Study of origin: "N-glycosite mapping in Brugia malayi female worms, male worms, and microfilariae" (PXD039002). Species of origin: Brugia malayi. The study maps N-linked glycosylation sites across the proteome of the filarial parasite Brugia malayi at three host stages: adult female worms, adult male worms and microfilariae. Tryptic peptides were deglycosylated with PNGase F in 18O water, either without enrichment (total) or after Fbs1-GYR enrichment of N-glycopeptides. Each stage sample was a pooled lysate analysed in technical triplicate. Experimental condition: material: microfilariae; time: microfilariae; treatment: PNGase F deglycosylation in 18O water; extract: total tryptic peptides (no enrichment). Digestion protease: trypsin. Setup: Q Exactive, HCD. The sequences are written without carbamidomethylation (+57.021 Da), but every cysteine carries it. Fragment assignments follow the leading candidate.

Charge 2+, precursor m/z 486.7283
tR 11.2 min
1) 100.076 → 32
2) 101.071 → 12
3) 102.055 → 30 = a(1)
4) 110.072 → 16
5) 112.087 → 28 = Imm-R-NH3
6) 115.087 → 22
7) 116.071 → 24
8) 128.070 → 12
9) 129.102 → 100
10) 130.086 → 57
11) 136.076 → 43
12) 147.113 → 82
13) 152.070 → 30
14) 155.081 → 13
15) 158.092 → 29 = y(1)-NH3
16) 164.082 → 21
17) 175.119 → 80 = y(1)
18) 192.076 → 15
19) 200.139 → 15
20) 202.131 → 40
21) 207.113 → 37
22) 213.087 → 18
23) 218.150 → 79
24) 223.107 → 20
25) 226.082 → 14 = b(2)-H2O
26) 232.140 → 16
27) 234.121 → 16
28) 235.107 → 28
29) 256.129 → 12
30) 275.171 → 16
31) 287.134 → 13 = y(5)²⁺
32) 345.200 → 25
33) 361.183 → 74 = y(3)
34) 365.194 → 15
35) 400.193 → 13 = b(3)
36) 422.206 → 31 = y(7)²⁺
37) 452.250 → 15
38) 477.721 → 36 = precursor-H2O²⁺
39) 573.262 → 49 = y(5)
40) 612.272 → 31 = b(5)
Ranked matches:
- ENRPDGER: probable
Mods: none
Precursor error: -0.0 ppm
Intensity explained: 34%
Cleavages seen: 4 of 7
Taxon: Brugia malayi
Measured neutral mass: 971.442 Da
Order not shown by the fragments: N2-R3, P4-D5, G6-E7